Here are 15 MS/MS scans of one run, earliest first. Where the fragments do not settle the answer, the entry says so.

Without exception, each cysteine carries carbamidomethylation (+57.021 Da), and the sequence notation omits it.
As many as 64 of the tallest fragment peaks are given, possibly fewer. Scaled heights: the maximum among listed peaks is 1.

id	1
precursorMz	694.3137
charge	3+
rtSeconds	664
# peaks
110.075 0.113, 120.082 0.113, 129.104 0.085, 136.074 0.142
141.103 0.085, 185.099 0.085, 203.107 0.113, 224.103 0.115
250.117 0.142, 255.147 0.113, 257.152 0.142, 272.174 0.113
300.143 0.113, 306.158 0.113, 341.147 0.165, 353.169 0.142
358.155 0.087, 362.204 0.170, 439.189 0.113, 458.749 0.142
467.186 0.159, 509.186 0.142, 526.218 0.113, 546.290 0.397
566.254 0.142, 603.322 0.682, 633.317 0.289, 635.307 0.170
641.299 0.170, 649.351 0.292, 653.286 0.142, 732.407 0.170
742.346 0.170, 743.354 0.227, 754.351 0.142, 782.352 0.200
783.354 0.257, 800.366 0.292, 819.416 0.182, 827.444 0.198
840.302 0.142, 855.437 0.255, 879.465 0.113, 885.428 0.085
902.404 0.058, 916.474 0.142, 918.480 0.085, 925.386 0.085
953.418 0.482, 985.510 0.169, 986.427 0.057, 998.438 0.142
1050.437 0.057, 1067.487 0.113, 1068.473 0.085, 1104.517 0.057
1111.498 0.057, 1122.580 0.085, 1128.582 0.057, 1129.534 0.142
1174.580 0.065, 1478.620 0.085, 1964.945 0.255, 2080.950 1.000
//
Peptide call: EEAHVSFPTS[Phospho]PSVSPSSQK
Reliability: 85%
Could also be: EEAHVSFPT[Phospho]SPSVSPSSQK [15%]
Positional isomers that this scan does not fully resolve.
Interpreted peaks (best match):
y5	546.290
b7	800.366
y6	633.317
b7-H2O	782.352
y8	819.416
y3	362.204
y12(2+)	641.299
y10-H3PO4	985.510
b4	467.186
y9(2+)	458.749
b5	566.254
b6	653.286
y9	916.474
immonium F	120.082
b10-H3PO4	1067.487
y1-H2O	129.104

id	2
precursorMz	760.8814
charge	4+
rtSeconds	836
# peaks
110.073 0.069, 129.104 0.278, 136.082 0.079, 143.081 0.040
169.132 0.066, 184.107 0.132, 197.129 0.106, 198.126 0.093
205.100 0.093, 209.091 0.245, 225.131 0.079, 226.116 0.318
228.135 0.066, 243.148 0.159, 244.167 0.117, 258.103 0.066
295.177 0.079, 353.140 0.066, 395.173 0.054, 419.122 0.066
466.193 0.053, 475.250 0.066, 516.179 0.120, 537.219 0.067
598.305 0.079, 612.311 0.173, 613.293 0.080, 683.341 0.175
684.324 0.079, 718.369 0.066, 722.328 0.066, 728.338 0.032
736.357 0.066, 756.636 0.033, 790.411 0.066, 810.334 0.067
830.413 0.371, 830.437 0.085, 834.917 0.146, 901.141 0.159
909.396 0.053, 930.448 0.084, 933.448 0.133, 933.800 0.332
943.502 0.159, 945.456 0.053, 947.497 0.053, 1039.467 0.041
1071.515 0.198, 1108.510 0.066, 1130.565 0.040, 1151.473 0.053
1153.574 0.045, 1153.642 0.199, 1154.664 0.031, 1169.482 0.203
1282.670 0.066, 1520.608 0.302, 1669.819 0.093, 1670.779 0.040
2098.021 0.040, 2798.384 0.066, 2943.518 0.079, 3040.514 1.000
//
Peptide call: NKPVVQEGKS[Phospho]PKPCEEPLLFAHEQAK
Reliability: 90%
Interpreted peaks:
precursor	3040.514
y7	830.413
b2-NH3	226.116
y1-H2O	129.104
y10	1153.642
y6	683.341
y5	612.311
b2	243.148
y8	943.502
y14(2+)	834.917
y24(3+)	933.448
int(PCEE)	516.179
b2-H2O	225.131
immonium H	110.073
int(CEE)	419.122
y4	475.250
y11	1282.670
y24	2798.384
y16(2+)	947.497
b18	2098.021
precursor-NH3(4+)	756.636

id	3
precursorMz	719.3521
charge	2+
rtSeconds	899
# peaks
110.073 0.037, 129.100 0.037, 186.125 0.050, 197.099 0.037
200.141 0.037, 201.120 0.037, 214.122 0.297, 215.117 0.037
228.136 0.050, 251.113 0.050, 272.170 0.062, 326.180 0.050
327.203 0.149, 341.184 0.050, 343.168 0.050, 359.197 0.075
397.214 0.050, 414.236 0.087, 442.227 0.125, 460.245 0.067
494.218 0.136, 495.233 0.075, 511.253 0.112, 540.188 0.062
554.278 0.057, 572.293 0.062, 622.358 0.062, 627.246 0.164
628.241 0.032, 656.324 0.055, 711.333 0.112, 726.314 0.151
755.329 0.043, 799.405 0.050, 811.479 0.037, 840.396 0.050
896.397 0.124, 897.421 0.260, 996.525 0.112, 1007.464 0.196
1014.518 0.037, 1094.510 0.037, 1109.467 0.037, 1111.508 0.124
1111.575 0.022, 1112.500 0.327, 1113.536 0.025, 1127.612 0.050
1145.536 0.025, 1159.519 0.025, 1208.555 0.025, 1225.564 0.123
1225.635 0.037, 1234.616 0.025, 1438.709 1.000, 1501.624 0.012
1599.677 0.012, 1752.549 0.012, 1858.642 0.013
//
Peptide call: VNISQGLVS[Phospho]TPDK
Reliability: 70%
Could also be: VNISQGLVST[Phospho]PDK [25%]
Positional isomers that this scan does not fully resolve.
Interpreted peaks (best match):
b2	214.122
y9-NH3	1007.464
y5	627.246
y6	726.314
b3	327.203
y4-H2O	442.227
y10	1111.508
y8	896.397
b4	414.236
y3	359.197
y4	460.245
y3-H2O	341.184
a2	186.125
b4-NH3	397.214
b8	811.479
b11-NH3	1159.519

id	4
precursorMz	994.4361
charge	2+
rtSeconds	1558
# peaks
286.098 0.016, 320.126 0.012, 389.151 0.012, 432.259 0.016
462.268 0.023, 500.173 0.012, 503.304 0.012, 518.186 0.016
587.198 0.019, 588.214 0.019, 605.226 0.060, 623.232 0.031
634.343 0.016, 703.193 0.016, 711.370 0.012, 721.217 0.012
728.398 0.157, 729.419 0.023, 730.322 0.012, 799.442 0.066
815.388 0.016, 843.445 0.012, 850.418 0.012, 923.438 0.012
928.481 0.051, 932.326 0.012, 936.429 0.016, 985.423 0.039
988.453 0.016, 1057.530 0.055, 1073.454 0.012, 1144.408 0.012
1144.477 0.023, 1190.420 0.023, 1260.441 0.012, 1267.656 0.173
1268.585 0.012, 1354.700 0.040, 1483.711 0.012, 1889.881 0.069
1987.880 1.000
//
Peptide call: SSYS[Phospho]ESPLEEAPQASVAR
Reliability: 35%
Could also be: S[Phospho]SYSESPLEEAPQASVAR [25%]; SS[Phospho]YSESPLEEAPQASVAR [20%]
Positional isomers that this scan does not fully resolve.
Interpreted peaks (best match):
precursor	1987.880
y12	1267.656
y7	728.398
y8	799.442
y10	1057.530
y9	928.481
y13	1354.700
precursor-H2O(2+)	985.423
b6-H3PO4	623.232
b6-H2O	703.193
y4	432.259
y12(2+)	634.343
y14	1483.711
b3-H2O	320.126
y7-NH3	711.370
b6	721.217

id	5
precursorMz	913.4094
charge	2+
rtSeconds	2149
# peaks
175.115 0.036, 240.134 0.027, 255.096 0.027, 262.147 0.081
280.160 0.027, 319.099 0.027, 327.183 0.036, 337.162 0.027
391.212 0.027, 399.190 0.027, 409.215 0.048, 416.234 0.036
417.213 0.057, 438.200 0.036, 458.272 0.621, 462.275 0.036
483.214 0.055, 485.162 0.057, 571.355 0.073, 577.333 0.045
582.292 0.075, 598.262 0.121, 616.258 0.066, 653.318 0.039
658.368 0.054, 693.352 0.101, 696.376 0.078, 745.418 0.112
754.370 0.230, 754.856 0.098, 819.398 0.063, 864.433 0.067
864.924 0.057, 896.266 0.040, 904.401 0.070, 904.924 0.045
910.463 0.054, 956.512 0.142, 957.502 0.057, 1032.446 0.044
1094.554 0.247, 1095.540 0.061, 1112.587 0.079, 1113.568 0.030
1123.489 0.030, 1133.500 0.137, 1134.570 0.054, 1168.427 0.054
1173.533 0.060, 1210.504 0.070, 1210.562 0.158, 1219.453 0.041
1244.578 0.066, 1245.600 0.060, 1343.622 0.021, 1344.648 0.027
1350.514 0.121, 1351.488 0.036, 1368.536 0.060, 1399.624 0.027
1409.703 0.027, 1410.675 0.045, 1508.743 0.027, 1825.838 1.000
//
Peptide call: [Acetyl]-M[Oxidation]EPSISS[Phospho]PNSSLPVSR
Reliability: 85%
Could also be: [Acetyl]-M[Oxidation]EPSIS[Phospho]SPNSSLPVSR [10%]
Positional isomers that this scan does not fully resolve.
Interpreted peaks (best match):
y4	458.272
y14(2+)	754.370
y11	1210.562
y9	956.512
b5-H2O	598.262
b12-H2O	1350.514
y7	745.418
y2	262.147
y11-H3PO4	1112.587
y5	571.355
precursor-H2O(2+)	904.401
precursor-H3PO4(2+)	864.433
b5	616.258
b12	1368.536
b4-H2O	485.162
b10	1168.427
y13	1410.675
y12-H2O(2+)	653.318
b12-NH3	1351.488
b2-CH4SO	255.096
b2	319.099

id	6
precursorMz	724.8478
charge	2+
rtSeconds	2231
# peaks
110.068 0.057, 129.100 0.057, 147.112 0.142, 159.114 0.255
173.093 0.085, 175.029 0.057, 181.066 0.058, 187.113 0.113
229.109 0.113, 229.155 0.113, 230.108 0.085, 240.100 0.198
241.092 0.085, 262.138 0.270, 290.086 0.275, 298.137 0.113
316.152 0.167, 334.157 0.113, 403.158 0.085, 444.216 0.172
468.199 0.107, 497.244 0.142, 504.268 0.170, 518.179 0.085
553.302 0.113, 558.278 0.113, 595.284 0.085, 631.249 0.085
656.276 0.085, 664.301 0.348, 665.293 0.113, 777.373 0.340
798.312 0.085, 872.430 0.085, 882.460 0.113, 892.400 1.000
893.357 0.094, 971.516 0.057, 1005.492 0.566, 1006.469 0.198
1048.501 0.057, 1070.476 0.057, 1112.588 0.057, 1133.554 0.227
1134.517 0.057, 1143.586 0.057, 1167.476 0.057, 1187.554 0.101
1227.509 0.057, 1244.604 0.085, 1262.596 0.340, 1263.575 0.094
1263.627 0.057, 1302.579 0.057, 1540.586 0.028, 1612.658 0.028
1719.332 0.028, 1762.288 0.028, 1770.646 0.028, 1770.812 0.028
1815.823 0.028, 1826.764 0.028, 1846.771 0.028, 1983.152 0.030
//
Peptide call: SVEQIDICEIDK
Reliability: 99%
Interpreted peaks:
y7	892.400
y8	1005.492
y5	664.301
y10	1262.596
y6	777.373
y2	262.138
a2	159.114
y9	1133.554
b4	444.216
y4	504.268
b3	316.152
y1	147.112
b3-H2O	298.137
y9-H2O(2+)	558.278
b10	1187.554
y10-H2O	1244.604
b11	1302.579

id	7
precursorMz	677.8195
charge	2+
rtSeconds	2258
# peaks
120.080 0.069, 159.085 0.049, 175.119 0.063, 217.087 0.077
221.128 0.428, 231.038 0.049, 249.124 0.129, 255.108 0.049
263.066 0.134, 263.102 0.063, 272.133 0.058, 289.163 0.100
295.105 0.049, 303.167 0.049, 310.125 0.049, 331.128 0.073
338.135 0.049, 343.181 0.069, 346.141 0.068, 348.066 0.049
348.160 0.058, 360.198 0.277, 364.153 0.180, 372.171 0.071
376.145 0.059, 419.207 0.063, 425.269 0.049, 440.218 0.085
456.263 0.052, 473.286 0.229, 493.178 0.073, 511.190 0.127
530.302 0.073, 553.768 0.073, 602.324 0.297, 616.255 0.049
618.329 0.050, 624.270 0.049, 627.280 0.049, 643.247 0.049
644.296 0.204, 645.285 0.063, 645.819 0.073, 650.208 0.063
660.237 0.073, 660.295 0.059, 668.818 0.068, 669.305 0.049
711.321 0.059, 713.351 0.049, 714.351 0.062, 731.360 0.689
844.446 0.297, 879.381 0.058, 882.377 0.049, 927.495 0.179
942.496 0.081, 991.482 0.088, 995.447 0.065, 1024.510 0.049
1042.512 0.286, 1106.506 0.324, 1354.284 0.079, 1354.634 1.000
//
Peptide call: TFDM[Oxidation]IEEIANR
Reliability: 99%
Interpreted peaks:
precursor	1354.634
y6	731.360
a2	221.128
y9	1106.506
y5	602.324
y7	844.446
y9-CH4SO	1042.512
y3	360.198
y4	473.286
b3	364.153
y8-CH4SO	927.495
b2	249.124
b4	511.190
y2	289.163
y8	991.482
b4-H2O	493.178
y9(2+)	553.768
precursor-CH4SO(2+)	645.819
immonium F	120.080
b3-H2O	346.141
precursor-H2O(2+)	668.818
b8	995.447
y1	175.119
int(FD)	263.102
y6-NH3	714.351
y2-NH3	272.133
y4-NH3	456.263
b5	624.270
precursor-NH3(2+)	669.305
y6-H2O	713.351

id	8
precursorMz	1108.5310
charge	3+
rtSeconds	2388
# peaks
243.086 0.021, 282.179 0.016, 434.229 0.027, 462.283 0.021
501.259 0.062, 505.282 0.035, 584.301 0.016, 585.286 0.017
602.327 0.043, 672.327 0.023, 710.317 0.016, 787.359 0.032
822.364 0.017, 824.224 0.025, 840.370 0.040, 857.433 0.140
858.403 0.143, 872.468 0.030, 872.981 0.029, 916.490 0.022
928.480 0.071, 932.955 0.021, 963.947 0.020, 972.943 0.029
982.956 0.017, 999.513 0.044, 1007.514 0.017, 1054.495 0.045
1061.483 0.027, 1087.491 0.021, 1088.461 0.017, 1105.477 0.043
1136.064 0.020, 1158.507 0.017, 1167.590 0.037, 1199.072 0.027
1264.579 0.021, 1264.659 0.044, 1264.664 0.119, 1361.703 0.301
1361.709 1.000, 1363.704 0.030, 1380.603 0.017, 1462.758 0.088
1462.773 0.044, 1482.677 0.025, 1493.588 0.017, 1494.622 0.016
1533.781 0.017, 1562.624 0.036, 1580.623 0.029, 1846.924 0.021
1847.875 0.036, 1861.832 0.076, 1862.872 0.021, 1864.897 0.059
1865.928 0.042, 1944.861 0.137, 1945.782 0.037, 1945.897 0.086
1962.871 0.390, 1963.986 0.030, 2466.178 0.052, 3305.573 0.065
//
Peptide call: VETGPTSDAPVSAS[Phospho]NSPLATPPPAAAPSATPDAAK
Reliability: 55%
Could also be: VETGPTSDAPVSASNS[Phospho]PLATPPPAAAPSATPDAAK [35%]; VETGPTSDAPVS[Phospho]ASNSPLATPPPAAAPSATPDAAK [5%]
Positional isomers that this scan does not fully resolve.
Interpreted peaks (best match):
b20	1962.871
y15	1361.703
y9	857.433
b20-H2O	1944.861
y16	1462.758
b19	1861.832
y10	928.480
y5	501.259
b20-H3PO4	1864.897
y26	2466.178
b11	1054.495
y11	999.513
y14	1264.659
b9-H2O	840.370
y13	1167.590
b16-H2O	1562.624
b8	787.359
y19(2+)	872.468
b16	1580.623
b16-H3PO4	1482.677
b7	672.327
y25-H3PO4(2+)	1136.064
y22-H3PO4(2+)	1007.514
b15	1493.588
y17	1533.781
b6	585.286
int(PLA)	282.179
y13(2+)	584.301

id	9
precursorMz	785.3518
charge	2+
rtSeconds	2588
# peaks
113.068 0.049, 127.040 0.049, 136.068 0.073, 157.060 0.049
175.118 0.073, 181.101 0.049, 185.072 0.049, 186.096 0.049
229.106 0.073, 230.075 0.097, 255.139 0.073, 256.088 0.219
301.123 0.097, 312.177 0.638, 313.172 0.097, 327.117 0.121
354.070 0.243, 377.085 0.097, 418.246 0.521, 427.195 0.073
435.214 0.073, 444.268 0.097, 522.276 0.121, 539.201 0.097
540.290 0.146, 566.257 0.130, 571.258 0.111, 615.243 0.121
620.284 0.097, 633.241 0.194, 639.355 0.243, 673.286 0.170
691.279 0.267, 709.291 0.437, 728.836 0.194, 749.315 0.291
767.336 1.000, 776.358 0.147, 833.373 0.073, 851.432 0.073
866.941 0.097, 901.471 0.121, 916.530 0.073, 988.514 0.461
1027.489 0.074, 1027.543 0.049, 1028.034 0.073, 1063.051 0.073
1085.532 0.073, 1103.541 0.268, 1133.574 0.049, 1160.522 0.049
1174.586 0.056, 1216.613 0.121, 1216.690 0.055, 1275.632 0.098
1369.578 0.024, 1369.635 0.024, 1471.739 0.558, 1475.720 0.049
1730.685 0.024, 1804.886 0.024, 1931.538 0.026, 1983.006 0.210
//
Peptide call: S[Phospho]GELDSYVVLDHR
Reliability: 99%
Interpreted peaks:
y2	312.177
y8	988.514
y9	1103.541
y5	639.355
b3	354.070
b3-H3PO4	256.088
precursor-H2O(2+)	776.358
y4	540.290
y4-H2O	522.276
y10	1216.613
y1	175.118
b8-H3PO4	833.373
y9-H2O	1085.532

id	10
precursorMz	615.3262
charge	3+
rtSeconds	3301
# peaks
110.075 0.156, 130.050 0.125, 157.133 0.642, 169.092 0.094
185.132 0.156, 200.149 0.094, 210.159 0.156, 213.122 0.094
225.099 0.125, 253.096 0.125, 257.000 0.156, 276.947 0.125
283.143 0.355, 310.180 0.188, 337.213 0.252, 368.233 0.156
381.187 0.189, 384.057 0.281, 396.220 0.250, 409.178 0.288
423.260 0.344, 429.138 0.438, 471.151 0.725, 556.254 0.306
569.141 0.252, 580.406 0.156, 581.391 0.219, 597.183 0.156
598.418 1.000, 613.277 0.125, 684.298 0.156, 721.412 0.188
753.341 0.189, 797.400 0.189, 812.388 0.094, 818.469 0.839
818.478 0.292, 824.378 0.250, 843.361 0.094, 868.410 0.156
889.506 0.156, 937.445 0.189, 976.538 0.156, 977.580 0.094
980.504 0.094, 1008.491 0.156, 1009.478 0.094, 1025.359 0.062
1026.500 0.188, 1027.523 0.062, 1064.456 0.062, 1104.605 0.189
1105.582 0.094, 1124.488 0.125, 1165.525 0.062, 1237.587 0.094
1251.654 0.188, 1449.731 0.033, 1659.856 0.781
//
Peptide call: AIGVDHFGASAPANILYK
Reliability: 99%
Interpreted peaks:
y16	1659.856
a2	157.133
int(PAN)	283.143
y3	423.260
y7	818.478
b8	797.400
b10-H2O	937.445
y11	1104.605
y2	310.180
y6	721.412
b11	1026.500
y12	1251.654
b11-H2O	1008.491
y8	889.506
y9	976.538

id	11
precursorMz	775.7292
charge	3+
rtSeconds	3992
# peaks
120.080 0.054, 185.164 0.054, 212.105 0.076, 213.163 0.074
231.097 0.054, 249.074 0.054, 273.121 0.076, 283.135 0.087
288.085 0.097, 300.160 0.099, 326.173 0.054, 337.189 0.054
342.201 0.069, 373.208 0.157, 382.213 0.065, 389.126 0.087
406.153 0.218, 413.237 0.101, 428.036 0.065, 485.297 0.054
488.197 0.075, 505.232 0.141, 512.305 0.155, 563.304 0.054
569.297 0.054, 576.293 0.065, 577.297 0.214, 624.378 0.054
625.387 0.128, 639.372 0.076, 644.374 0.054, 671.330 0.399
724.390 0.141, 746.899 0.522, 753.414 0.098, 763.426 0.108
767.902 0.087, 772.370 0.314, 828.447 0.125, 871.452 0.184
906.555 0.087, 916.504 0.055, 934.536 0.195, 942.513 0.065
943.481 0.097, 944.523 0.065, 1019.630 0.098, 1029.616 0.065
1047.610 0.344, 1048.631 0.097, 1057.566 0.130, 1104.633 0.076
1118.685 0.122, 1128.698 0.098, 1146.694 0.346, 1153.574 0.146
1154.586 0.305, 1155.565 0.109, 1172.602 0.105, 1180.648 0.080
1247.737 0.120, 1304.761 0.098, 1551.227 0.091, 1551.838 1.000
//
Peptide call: VLEAVLSS[Phospho]PPVPNAVTPSNPEK
Reliability: 80%
Could also be: VLEAVLS[Phospho]SPPVPNAVTPSNPEK [10%]
Positional isomers that this scan does not fully resolve.
Interpreted peaks (best match):
y6	671.330
y7	772.370
b11-H2O	1154.586
y11(2+)	577.297
y8	871.452
y3	373.208
b5	512.305
y11	1153.574
b6	625.387
b11	1172.602
b4	413.237
b2	213.163
b3	342.201
a2	185.164

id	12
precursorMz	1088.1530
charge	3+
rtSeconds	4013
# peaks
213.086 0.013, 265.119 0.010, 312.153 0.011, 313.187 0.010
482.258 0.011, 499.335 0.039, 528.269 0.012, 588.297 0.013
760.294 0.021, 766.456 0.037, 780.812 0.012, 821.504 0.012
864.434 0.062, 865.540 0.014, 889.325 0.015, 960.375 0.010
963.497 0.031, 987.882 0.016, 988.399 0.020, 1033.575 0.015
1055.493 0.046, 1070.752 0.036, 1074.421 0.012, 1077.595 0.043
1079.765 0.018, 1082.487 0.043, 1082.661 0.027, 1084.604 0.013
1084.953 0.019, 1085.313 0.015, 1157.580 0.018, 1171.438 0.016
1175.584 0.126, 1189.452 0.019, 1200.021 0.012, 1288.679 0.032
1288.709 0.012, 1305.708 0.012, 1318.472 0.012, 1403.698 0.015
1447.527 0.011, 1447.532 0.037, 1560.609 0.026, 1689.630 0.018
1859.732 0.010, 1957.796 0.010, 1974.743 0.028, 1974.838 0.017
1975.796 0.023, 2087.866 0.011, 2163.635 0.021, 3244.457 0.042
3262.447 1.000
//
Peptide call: EYSQDHEANDEEIEGLDLPDVPTS[Phospho]PVRK
Reliability: 90%
Could also be: EYSQDHEANDEEIEGLDLPDVPT[Phospho]SPVRK [10%]
Positional isomers that this scan does not fully resolve.
Interpreted peaks (best match):
precursor	3262.447
y10	1175.584
y7	864.434
precursor-H3PO4(3+)	1055.493
y10-H3PO4	1077.595
precursor-NH3(3+)	1082.487
y4	499.335
y7-H3PO4	766.456
y11	1288.679
y8	963.497
b13	1560.609
b6	760.294
b10	1189.452
b14	1689.630
y10-H2O	1157.580
b17(2+)	987.882
b10-H2O	1171.438
y12	1403.698
b7	889.325
y8-H3PO4	865.540
y10(2+)	588.297
b13(2+)	780.812
b9	1074.421
y12-H3PO4	1305.708
b11	1318.472
b21(2+)	1200.021
b18	2087.866
b12	1447.527
y8(2+)	482.258
b8	960.375
a2	265.119
b16	1859.732
b17-NH3	1957.796

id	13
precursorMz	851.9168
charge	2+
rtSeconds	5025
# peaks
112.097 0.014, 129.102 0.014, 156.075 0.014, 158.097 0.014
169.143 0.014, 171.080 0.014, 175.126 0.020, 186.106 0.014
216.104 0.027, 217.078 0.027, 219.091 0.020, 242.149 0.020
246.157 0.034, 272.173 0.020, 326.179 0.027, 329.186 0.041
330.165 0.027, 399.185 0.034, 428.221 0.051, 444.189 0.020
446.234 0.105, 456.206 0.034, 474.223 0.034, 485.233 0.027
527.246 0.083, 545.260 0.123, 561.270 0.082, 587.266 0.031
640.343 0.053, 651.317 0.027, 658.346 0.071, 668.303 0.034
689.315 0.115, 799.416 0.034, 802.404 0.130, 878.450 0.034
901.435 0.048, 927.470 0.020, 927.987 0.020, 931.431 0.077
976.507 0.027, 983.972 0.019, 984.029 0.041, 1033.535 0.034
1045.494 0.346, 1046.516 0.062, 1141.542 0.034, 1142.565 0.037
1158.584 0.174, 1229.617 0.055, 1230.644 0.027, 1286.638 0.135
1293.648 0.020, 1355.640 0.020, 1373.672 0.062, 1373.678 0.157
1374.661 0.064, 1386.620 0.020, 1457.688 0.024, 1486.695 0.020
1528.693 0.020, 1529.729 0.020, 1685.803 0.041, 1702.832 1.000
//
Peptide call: TDLSGALNELQDEAAR
Reliability: 99%
Interpreted peaks:
precursor	1702.832
y9	1045.494
y10	1158.584
y12	1286.638
y7	802.404
b6	545.260
y6	689.315
y4	446.234
b6-H2O	527.246
y5	561.270
y8	931.431
b7	658.346
y13	1373.672
y11	1229.617
b7-H2O	640.343
y4-H2O	428.221
b9	901.435
b11	1142.565
y2	246.157
y10-NH3	1141.542
b4-H2O	399.185
b5-H2O	456.206
b5	474.223
b2	217.078
b3	330.165
b14	1457.688
int(LQ)	242.149
y13-H2O	1355.640
b13	1386.620
b15	1528.693

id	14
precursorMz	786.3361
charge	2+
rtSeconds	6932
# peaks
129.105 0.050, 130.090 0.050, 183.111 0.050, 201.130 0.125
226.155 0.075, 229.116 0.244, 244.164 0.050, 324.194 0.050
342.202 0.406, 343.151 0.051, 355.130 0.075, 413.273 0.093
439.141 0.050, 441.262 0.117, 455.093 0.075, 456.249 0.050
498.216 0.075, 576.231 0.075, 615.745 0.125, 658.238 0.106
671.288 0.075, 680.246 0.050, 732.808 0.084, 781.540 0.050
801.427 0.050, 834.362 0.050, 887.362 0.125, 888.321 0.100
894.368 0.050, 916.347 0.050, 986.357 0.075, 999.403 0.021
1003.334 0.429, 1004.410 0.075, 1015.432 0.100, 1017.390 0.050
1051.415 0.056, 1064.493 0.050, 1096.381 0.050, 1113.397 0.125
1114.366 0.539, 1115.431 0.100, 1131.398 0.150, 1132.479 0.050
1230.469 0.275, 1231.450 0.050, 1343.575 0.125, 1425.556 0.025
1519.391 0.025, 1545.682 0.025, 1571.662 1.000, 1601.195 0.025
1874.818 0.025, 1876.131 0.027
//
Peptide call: DILVQDTECSS[Phospho]PK
Reliability: 75%
Could also be: DILVQDTECS[Phospho]SPK [20%]
Positional isomers that this scan does not fully resolve.
Interpreted peaks (best match):
precursor	1571.662
y9-NH3	1114.366
y8	1003.334
b3	342.202
y10	1230.469
b2	229.116
y9	1131.398
y10(2+)	615.745
y9-H2O	1113.397
y11	1343.575
b4	441.262
y5	658.238
y7	888.321
a4	413.273
y2-H2O	226.155
y2	244.164
b3-H2O	324.194
y10-H3PO4	1132.479
b12	1425.556

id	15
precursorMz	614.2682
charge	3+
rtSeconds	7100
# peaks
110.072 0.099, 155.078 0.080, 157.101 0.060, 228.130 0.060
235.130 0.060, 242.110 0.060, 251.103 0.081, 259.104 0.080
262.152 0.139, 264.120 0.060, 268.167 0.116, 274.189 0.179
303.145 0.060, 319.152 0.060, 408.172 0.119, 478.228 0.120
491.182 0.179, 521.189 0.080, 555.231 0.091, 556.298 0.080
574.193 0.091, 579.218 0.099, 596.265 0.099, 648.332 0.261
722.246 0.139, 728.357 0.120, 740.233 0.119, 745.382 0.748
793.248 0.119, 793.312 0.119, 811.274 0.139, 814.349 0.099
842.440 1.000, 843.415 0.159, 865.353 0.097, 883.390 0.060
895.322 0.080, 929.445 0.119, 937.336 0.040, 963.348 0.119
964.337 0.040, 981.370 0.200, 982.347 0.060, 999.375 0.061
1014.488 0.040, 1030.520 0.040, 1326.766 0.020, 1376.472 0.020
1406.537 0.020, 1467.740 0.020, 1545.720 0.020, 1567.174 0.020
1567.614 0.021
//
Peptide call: HS[Phospho]NSFSATSPPGLSESR
Reliability: 45%
Could also be: HSNS[Phospho]FSATSPPGLSESR [40%]; HSNSFS[Phospho]ATSPPGLSESR [10%]
Positional isomers that this scan does not fully resolve.
Interpreted peaks (best match):
y8	842.440
y7	745.382
y6	648.332
b9-H2O(2+)	491.182
y2	262.152
b7	811.274
y7-NH3	728.357
y4	478.228
b6	740.233
int(PGL)	268.167
immonium H	110.072
b8-H3PO4	814.349
b5-H3PO4	555.231
y10	1030.520

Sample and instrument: Phosphopeptide analysis by LC-MS/MS on a TripleTOF 5600; identification with Mascot and label-free quantification with Skyline. Sample details: organism: Physcomitrella patens. The digest was prepared with trypsin. Tandem mass spectra were obtained on TripleTOF 5600.